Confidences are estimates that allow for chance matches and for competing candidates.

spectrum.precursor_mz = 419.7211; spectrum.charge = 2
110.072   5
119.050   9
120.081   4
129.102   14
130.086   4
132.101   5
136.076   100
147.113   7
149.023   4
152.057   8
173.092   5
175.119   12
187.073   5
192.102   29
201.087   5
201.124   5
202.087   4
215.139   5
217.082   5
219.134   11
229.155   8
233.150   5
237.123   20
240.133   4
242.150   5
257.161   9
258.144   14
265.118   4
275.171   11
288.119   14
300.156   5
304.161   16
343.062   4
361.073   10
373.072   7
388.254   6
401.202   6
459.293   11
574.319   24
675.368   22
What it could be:
1. YTDALQK - very high, 99%
Calculated monoisotopic mass: 837.4232 Da; Matched intensity: 63%; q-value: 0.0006; Stretches of unproven order: none
Labelled peaks:
- y1-18, 129.102
- y1-17, 130.086
- Imm-Y, 136.076
- y1, 147.113
- internal-DA, 187.073
- internal-TD, 217.082
- a2, 237.123
- internal-LQ, 242.150
- y2-18, 257.161
- y2-17, 258.144
- b2, 265.118
- y2, 275.171
- internal-TDA, 288.119
- internal-DAL, 300.156
- y3, 388.254
- internal-TDAL, 401.202
- y4, 459.293
- y5, 574.319
- y6, 675.368

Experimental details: Proteolysis: trypsin. MS instrument: Q Exactive | fragmentation: HCD.